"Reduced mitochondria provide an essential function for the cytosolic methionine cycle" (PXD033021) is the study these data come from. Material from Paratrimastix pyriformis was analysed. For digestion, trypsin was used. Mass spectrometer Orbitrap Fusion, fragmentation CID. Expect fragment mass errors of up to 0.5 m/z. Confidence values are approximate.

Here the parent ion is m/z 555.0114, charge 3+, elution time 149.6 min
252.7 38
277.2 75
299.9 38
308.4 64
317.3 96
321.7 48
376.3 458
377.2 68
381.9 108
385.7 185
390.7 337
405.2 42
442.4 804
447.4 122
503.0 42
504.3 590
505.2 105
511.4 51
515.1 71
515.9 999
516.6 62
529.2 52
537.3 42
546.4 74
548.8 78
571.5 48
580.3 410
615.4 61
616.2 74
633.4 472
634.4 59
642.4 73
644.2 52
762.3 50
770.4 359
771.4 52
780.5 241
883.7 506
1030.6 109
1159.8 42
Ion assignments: y1 = 376.3, y2 = 504.3, y2^2 = 252.7, y3 = 633.4, y3^2 = 317.3, y4 = 780.5, y4^2 = 390.7, y5^2 = 447.4, b4 = 642.4, b5 = 770.4, b5^2 = 385.7, b6 = 883.7, b6^2 = 442.4, b7 = 1030.6, b7^2 = 515.9, b8 = 1159.8, b8^2 = 580.3, y4-H2O = 762.3, y4-H2O^2 = 381.9, b8-H2O^2 = 571.5, y1+i = 377.2, y2+i = 505.2, y3+i = 634.4, b5+i = 771.4
Peptide candidates: {"[+229.1629]-VSLLQLFEQK[+229.1629]": "99%"}
Modifications: a TMT 6/10/11-plex tag on the N-terminus and a TMT 6/10/11-plex tag on K10
Calculated monoisotopic mass: 1662.0122 Da
Mass error: +0.1 ppm
Explained intensity: 87%
Bond coverage: 6 of 9
From protein: Autophagy-related protein 2 (PAPYR_332, A0ABQ8UVF6)
Position in protein: 2743-2752
Neutral mass: 1662.012 Da
Order not fixed by the main ion series: V1-L4